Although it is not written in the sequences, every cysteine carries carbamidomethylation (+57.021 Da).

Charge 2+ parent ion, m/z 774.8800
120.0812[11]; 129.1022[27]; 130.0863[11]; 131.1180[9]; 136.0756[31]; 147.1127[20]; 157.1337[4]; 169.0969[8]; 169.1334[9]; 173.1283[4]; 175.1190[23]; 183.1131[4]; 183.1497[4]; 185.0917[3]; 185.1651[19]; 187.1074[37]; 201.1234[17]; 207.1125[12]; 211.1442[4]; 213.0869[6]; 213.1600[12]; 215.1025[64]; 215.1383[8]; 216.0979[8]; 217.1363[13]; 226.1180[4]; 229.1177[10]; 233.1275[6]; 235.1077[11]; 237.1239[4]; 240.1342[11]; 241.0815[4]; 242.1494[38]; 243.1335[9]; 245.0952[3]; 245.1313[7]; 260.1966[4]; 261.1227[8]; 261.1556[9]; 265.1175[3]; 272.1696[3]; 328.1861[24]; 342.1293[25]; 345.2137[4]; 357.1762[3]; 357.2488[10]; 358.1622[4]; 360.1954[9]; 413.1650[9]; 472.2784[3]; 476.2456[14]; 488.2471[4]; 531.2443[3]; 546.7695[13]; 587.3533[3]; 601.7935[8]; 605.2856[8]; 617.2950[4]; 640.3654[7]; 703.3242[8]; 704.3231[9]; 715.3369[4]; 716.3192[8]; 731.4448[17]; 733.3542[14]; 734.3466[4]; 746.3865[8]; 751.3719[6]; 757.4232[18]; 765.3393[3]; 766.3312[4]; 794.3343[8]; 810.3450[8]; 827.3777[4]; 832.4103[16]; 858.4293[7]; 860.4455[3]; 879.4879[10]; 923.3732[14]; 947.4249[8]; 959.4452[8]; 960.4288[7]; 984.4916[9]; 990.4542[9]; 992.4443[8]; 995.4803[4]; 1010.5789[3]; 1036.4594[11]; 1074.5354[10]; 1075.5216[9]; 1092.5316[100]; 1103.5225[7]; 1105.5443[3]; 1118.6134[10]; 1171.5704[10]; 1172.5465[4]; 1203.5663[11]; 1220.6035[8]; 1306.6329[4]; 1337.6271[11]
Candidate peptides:
1. DVLQPYVQESQNK with an M+1 precursor: uncertain
2. DVLQ[+0.9840]PYVQESQNK: outside chance
Species: Homo sapiens | Measured neutral mass: 1547.745 Da (M+1 peak)
Peak annotations (best match): 129.10 is y1-H2O | 130.09 is y1-NH3 | 136.08 is immonium Y | 147.11 is y1 | 187.11 is a2 | 215.10 is b2 | 261.16 is y2 | 328.19 is b3 | 357.18 is int. VQE | 476.25 is y4 | 488.25 is int. QPYV | 546.77 is y9^2 | 601.79 is y10-H2O^2 | 605.29 is y5 | 617.30 is int. PYVQE | 704.32 is int. PYVQES | 715.34 is y6-H2O | 716.32 is y6-NH3 | 733.35 is y6 | 832.41 is y7 | 995.48 is y8 | 1092.53 is y9 | 1203.57 is y10-NH3

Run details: Species sampled: Homo sapiens. Sample conditions: run type: fraction series; strain: HEK293; material: cells; dose: 250 µg peptide; fraction: 02. Proteolytic enzyme: trypsin. Note that fragmentation was by HCD.